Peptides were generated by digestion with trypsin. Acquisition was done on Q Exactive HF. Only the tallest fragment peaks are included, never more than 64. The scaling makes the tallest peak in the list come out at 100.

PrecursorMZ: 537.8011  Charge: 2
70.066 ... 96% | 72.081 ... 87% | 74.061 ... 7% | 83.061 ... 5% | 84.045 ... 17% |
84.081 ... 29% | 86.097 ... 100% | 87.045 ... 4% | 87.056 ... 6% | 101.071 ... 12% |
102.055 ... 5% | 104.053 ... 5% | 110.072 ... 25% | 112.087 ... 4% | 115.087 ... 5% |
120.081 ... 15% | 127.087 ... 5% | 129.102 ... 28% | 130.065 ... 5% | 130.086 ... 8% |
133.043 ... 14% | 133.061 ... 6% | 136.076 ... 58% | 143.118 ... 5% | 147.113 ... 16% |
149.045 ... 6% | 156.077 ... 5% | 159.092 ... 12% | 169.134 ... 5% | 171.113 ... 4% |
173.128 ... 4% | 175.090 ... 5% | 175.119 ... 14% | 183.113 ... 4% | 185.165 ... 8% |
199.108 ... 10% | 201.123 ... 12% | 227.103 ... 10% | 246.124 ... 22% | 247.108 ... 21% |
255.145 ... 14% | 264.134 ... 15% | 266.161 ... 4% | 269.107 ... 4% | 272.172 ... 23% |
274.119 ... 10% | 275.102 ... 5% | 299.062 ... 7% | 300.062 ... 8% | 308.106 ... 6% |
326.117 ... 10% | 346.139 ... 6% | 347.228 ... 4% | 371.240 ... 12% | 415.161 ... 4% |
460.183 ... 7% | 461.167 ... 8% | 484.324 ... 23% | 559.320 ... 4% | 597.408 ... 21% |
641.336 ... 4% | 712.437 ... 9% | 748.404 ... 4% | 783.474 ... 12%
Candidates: {"QYADIIVPR": "99%"}
Mods: none
Molecular formula: C49H79N13O14
Monoisotopic mass: 1073.5869 Da
Explained intensity: 59%
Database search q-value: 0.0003
Labelled peaks: imm L/I = 86.097 | imm P = 70.066 | imm V = 72.081 | imm Y = 136.076 | y4 = 484.324 | y2 = 272.172 | y5 = 597.408 | imm Q-NH3 = 84.045 | a2 = 264.134 | y1 = 175.119 | y2-NH3 = 255.145 | a1 = 101.071 | y3 = 371.240 | y7 = 783.474 | b2-H2O = 274.119 | y6 = 712.437 | b4-NH3 = 461.167 | b4-H2O = 460.183 | b3-NH3 = 346.139 | b2-NH3 = 275.102 | imm R-NH3 = 112.087